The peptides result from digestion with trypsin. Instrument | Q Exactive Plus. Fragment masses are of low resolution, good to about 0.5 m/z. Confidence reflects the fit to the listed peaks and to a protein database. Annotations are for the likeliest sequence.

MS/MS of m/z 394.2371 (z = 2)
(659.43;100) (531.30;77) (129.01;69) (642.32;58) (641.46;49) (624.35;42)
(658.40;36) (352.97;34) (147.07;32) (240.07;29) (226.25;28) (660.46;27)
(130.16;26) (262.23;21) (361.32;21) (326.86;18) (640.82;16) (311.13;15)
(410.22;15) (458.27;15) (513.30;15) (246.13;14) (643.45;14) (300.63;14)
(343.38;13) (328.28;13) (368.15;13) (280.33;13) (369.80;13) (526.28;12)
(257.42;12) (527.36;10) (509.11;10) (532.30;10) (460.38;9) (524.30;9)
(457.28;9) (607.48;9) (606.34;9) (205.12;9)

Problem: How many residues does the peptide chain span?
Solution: It has 7 residues.

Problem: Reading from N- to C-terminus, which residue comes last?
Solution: K (lysine).

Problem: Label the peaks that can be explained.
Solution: 147.07 = y1, 262.23 = y2, 311.13 = b3-NH3, 328.28 = b3, 361.32 = y3, 460.38 = y4, 531.30 = y5, 532.30 = y5 M+1, 624.35 = b6-NH3, 641.46 = b6, 659.43 = y6, 660.46 = y6 M+1

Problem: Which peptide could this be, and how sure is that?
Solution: {"KQAVVDK": "99%"}

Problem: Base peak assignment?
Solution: The m/z 659.43 peak is y6, meaning the last 6 residues (QAVVDK), charge 1+.

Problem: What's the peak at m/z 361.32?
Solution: You are looking at y3 at m/z 361.32, which corresponds to the last 3 residues (VDK), charge 1+.

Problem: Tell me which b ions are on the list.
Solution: b3 and b6.

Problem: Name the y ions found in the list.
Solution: y1, y2, y3, y4, y5 and y6.